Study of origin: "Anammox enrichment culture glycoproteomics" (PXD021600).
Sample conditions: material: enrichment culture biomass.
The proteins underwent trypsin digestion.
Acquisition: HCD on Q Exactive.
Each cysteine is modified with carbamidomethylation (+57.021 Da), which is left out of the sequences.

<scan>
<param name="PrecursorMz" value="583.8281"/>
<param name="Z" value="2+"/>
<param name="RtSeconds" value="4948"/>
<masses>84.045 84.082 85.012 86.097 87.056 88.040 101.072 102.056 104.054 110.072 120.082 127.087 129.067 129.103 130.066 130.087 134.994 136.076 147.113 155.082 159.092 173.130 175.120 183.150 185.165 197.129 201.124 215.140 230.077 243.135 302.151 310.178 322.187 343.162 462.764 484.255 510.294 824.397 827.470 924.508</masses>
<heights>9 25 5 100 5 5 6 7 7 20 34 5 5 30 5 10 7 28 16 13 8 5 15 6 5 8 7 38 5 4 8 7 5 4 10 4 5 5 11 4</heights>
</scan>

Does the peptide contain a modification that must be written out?
Nope.

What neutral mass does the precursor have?
Applying (m/z − 1.00728) × 2 yields 1165.642 Da.

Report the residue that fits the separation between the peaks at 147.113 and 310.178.
Subtraction gives 163.065, which matches the residue mass of tyrosine (Y) (163.063).

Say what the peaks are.
- 84.045: imm. E-H2O
- 84.082: imm. K-NH3
- 86.097: imm. L/I
- 102.056: a1
- 120.082: imm. F
- 127.087: internal-PG-CO
- 129.103: y1-H2O
- 130.087: y1-NH3
- 136.076: imm. Y
- 147.113: y1
- 155.082: internal-PG
- 173.130: internal-IS-CO
- 201.124: internal-IS
- 215.140: a2
- 243.135: b2
- 302.151: internal-PGF
- 310.178: y2
- 462.764: y8²⁺
- 510.294: y4
- 827.470: y7

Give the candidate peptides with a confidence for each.
EIPGFISLYK
Reliability: 0.99

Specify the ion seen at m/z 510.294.
For m/z 510.294, the assignment is y4: the last 4 residues (SLYK), charge 1+.

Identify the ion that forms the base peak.
The ion at m/z 86.097 is imm. L/I, corresponding to the immonium ion of leucine or isoleucine.

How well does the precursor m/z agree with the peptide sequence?
We calculate m/z 583.8264, so the error is +2.9 ppm.

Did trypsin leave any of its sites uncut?
No site was missed.